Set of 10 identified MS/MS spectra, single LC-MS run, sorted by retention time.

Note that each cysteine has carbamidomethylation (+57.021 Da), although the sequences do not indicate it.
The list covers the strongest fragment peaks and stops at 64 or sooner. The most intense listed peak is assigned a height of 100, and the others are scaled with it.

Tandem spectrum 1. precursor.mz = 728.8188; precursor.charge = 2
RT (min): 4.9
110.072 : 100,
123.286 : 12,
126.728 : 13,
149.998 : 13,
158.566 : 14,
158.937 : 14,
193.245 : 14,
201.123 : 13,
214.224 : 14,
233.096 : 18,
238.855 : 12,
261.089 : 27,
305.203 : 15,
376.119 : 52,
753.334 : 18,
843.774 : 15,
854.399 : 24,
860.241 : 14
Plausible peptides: {"MEDLNTSTM[Oxidation]EAAK": "90%"}
Taxon: Helicobacter pylori
Order not shown by the fragments: M1-E2, L4-N5, S7-K13
Annotated peaks: {"b(3)": 376.119, "b(2)": 261.089, "y(8)": 854.399, "a(2)": 233.096, "y(7)": 753.334, "y(2)-NH3": 201.123}

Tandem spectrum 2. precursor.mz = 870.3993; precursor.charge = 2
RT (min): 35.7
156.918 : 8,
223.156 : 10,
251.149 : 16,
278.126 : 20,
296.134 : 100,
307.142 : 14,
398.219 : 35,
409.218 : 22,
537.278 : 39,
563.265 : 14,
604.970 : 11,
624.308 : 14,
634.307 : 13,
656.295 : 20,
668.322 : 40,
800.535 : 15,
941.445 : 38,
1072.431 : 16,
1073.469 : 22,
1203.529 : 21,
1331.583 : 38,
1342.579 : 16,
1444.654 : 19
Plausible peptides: {"SAHLQMMAVDEEHNK": "99%"}
Taxon: Helicobacter pylori
Order not shown by the fragments: S1-H3, A8-D10, H13-K15
Annotated peaks: {"b(3)": 296.134, "b(6)": 668.322, "b(5)": 537.278, "y(11)": 1331.583, "y(8)": 941.445, "y(3)": 398.219, "b(4)": 409.218, "y(10)": 1203.529, "b(3)-H2O": 278.126, "y(5)": 656.295, "y(12)": 1444.654, "internal-HL": 251.149, "b(12)": 1342.579, "internal-HL-CO": 223.156}

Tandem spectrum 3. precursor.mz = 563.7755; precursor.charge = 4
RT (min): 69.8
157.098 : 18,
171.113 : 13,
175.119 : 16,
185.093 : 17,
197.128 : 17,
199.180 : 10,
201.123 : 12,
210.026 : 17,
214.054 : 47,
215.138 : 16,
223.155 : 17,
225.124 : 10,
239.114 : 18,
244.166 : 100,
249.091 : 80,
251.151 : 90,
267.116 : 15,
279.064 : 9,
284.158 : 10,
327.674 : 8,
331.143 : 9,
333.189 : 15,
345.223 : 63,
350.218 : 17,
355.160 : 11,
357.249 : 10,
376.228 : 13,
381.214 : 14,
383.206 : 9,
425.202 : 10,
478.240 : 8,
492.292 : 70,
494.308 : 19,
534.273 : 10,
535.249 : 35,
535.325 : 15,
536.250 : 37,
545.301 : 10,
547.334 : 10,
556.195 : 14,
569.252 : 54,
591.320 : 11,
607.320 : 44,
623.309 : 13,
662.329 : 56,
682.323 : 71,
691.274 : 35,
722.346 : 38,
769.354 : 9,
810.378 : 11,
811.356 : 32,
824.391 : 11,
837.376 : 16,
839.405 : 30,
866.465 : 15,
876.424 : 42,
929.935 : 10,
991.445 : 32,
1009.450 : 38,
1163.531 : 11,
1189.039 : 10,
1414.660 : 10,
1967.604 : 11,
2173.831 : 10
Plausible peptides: {"TM[Oxidation]VALM[Oxidation]ENHQQADGSIHIPK": "90%"}
Taxon: Helicobacter pylori
Order not shown by the fragments: T1-M2, V3-A12, G14-I16, P19-K20
Annotated peaks: {"y(2)": 244.166, "y(7)+++": 251.151, "b(2)": 249.091, "y(4)": 494.308, "b(2)-CH4SO": 185.093, "y(8)": 866.465, "y(7)++": 376.228, "y(3)": 357.249, "b(3)-CH4SO": 284.158}

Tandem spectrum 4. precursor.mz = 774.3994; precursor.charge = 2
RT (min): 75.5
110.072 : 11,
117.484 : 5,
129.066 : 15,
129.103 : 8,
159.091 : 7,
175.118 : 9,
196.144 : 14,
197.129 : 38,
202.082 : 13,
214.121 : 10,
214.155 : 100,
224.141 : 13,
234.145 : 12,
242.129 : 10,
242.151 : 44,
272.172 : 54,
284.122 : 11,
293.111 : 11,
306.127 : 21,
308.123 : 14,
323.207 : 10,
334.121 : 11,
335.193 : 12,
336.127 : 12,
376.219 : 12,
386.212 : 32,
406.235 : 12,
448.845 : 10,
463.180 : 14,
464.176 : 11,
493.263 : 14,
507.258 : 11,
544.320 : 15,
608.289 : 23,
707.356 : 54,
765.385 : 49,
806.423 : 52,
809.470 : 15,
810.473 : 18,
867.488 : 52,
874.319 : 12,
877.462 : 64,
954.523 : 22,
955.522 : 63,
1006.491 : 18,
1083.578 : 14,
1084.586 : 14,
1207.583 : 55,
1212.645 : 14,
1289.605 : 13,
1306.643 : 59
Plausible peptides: {"QIVNSEAVVDSATSK": "99%"}
Order not shown by the fragments: Q1-I2, N4-S5, S14-K15
Annotated peaks: {"a(2)": 214.155, "y(9)": 877.462, "y(13)": 1306.643, "y(12)": 1207.583, "y(7)": 707.356, "y(8)": 806.423, "p-H2O++": 765.385, "b(2)": 242.151, "y(6)": 608.289, "y(10)": 1006.491, "y(5)": 493.263, "b(2)-H2O": 224.141, "y(13)-NH3": 1289.605, "internal-NS": 202.082, "y(3)": 335.193, "y(4)": 406.235, "y(2)": 234.145, "b(3)-H2O": 323.207, "y(1)-H2O": 129.103}

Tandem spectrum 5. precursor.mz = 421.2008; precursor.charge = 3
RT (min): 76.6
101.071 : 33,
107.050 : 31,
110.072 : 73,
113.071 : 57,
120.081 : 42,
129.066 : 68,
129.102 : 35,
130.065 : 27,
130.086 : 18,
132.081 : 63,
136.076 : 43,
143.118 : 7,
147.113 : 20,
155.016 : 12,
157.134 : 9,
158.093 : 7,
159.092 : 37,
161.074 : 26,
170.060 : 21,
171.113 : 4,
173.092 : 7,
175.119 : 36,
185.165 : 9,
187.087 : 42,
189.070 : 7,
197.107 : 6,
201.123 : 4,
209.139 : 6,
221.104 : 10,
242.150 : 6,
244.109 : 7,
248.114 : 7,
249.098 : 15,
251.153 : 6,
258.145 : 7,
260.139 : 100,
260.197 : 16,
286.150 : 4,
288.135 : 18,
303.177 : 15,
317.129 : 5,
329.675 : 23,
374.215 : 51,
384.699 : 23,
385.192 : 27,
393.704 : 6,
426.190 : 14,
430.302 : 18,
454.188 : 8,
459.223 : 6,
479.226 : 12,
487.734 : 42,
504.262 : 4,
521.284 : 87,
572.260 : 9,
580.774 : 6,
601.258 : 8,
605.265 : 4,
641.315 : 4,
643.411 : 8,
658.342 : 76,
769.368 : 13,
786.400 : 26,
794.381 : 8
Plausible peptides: {"TWGMQHFAQR": "99%"}
Taxon: Helicobacter pylori
Order not shown by the fragments: none
Annotated peaks: {"a(2)": 260.139, "y(4)": 521.284, "y(5)": 658.342, "H immonium": 110.072, "y(3)": 374.215, "F immonium": 120.081, "y(8)++": 487.734, "W immonium": 159.092, "y(1)": 175.119, "Q immonium": 101.071, "y(6)-NH3++": 385.192, "internal-GM-CO": 161.074, "y(6)": 786.400, "y(5)++": 329.675, "b(2)": 288.135, "y(2)": 303.177, "y(6)-NH3": 769.368, "y(8)-NH3++": 479.226, "y(9)-NH3++": 572.260, "internal-GMQH": 454.188, "internal-WG": 244.109, "y(1)-NH3": 158.093, "internal-GM": 189.070, "y(7)++": 459.223, "y(9)++": 580.774, "y(6)++": 393.704, "internal-GMQ": 317.129, "y(2)-NH3": 286.150, "y(5)-NH3": 641.315, "y(4)-NH3": 504.262}

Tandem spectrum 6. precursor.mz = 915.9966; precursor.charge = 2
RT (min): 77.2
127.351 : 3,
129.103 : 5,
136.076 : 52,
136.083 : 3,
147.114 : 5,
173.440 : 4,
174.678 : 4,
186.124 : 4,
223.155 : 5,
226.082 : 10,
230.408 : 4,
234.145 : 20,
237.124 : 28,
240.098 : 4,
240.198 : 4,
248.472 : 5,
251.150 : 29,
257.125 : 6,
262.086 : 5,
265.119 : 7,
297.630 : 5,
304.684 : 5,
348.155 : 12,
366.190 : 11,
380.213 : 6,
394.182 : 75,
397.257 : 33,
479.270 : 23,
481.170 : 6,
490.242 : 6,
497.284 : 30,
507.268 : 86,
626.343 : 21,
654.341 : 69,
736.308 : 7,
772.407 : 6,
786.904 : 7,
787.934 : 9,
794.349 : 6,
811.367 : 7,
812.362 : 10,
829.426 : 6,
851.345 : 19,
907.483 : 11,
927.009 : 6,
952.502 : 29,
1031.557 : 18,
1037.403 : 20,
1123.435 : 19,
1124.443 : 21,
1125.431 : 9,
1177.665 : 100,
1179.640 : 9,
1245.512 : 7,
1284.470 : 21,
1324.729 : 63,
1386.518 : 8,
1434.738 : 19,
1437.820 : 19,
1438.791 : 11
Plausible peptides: {"NAAHLFPKPEETVHLK": "90%"}
Order not shown by the fragments: N1-A3, P7-K8, P9-V13, H14-L15
Annotated peaks: {"y(10)": 1177.665, "b(5)": 507.268, "b(4)": 394.182, "b(6)": 654.341, "y(11)": 1324.729, "y(3)": 397.257, "internal-HL": 251.150, "y(8)": 952.502, "a(5)": 479.270, "a(6)": 626.343, "y(12)": 1437.820, "b(13)": 1434.738, "a(4)": 366.190, "p-NH3++": 907.483, "y(13)++": 787.934, "b(5)-NH3": 490.242, "b(3)": 257.125, "internal-HL-CO": 223.155, "y(1)": 147.114, "y(1)-H2O": 129.103, "b(3)-NH3": 240.098}

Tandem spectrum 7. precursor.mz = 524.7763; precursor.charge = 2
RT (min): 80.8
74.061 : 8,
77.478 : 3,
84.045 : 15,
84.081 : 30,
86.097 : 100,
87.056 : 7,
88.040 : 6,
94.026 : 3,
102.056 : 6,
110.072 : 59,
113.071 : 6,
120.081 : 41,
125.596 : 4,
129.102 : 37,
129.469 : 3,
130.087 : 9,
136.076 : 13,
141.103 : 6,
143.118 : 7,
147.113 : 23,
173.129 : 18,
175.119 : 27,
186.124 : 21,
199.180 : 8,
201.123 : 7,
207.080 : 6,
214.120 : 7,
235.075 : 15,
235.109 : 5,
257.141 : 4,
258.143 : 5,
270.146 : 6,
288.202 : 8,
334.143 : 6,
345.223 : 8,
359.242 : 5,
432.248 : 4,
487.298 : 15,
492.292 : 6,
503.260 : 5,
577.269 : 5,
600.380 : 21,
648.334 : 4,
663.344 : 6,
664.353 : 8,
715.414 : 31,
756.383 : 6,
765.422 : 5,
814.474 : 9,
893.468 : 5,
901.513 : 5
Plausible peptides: {"M[Oxidation]SVDIQALR": "99%"}
Order not shown by the fragments: none
Annotated peaks: {"L/I immonium": 86.097, "y(6)": 715.414, "y(1)": 175.119, "y(5)": 600.380, "b(2)": 235.075, "Q-NH3 immonium": 84.045, "y(4)": 487.298, "y(7)": 814.474, "y(2)": 288.202, "D immonium": 88.040, "b(3)-CH4SO": 270.146, "a(2)": 207.080, "b(3)": 334.143, "y(8)": 901.513, "y(3)": 359.242}

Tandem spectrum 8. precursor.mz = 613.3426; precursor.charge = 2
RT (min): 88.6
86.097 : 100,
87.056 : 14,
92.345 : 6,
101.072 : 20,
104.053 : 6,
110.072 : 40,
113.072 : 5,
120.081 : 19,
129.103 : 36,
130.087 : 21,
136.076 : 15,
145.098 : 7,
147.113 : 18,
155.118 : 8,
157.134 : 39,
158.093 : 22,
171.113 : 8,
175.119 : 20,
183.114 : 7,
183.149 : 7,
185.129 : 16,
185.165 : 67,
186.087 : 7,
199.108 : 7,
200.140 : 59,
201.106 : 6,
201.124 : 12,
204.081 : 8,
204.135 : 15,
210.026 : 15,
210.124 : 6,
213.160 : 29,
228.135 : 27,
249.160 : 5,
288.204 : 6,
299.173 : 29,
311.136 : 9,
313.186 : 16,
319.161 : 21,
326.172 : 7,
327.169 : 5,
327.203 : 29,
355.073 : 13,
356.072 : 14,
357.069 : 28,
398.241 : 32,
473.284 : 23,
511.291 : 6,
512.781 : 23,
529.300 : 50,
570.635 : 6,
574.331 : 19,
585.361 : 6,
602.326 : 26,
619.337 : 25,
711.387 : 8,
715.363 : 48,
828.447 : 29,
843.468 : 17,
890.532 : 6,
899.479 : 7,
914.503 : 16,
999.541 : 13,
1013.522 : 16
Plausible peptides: {"VLNALGEPIDGK": "99%"}
Taxon: Helicobacter pylori
Order not shown by the fragments: V1-L2, G6-E7, P8-I9
Annotated peaks: {"L/I immonium": 86.097, "a(2)": 185.165, "y(5)": 529.300, "y(7)": 715.363, "y(1)-H2O": 129.103, "b(4)": 398.241, "b(3)": 327.203, "b(2)": 213.160, "y(8)": 828.447, "internal-LNA": 299.173, "y(1)-NH3": 130.087, "y(3)": 319.161, "y(1)": 147.113, "y(10)": 1013.522, "y(2)": 204.135, "N immonium": 87.056, "y(9)": 899.479, "internal-PID": 326.172, "y(5)-H2O": 511.291}

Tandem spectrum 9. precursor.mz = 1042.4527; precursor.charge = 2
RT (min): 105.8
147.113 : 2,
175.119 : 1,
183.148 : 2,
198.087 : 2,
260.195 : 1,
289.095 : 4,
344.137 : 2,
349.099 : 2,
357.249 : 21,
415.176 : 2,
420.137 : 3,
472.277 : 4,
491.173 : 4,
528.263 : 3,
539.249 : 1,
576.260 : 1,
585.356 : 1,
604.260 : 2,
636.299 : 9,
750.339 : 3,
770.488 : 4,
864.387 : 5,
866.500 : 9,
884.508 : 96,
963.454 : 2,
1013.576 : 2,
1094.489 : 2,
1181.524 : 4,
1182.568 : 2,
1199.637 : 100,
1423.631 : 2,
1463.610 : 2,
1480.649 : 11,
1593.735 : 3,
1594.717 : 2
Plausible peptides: {"ACGMAIGNQSMVNNPDNYK": "85%", "ACGMAIGNQSMVNNPNDYK": "10%"}
The evidence is split between these peptides.
Order not shown by the fragments: A1-G3, N8-Q9, D16-Y18
Annotated peaks, assuming the first: {"y(13)": 1480.649, "y(5)": 636.299, "y(7)": 864.387, "b(5)": 491.173, "b(3)": 289.095, "y(10)": 1181.524, "y(6)": 750.339, "b(4)": 420.137, "y(14)": 1593.735, "b(6)": 604.260, "y(8)": 963.454, "y(12)": 1423.631, "y(9)": 1094.489, "y(13)-NH3": 1463.610, "y(1)": 147.113, "a(6)": 576.260, "y(4)": 539.249}

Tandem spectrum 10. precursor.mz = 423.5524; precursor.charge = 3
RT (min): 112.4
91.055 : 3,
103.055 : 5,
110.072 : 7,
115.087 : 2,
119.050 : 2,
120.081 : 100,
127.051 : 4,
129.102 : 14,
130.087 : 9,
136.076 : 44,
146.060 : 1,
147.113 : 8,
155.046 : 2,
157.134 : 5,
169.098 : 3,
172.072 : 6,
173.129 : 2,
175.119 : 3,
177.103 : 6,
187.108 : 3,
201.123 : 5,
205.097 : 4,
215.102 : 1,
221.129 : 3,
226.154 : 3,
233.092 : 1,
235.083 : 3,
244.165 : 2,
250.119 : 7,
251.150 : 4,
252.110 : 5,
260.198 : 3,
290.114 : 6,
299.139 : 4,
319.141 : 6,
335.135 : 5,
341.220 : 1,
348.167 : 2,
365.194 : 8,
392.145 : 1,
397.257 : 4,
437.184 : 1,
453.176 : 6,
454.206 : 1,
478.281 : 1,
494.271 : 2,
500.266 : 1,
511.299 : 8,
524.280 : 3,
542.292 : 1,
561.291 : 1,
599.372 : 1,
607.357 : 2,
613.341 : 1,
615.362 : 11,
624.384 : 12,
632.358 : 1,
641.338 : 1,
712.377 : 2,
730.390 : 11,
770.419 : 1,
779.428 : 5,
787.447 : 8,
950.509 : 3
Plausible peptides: {"FGNYYLNHLK": "99%"}
Order not shown by the fragments: none
Annotated peaks: {"F immonium": 120.081, "Y immonium": 136.076, "y(1)-H2O": 129.102, "y(5)": 624.384, "y(1)-NH3": 130.087, "y(1)": 147.113, "y(4)": 511.299, "internal-LNH": 365.194, "y(6)": 787.447, "H immonium": 110.072, "a(2)": 177.103, "internal-GN": 172.072, "b(3)": 319.141, "internal-NH": 252.110, "internal-GNY": 335.135, "y(3)": 397.257, "b(2)": 205.097, "internal-HL": 251.150, "y(2)": 260.198, "y(7)": 950.509, "y(5)-NH3": 607.357, "y(4)-NH3": 494.271, "internal-LNHL": 478.281, "y(9)++": 561.291, "y(6)-NH3": 770.419}

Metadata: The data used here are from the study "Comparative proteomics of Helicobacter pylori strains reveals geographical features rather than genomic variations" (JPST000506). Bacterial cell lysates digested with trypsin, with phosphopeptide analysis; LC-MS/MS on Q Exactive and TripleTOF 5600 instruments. Experimental condition: organism: Helicobacter pylori. Digestion was done with trypsin.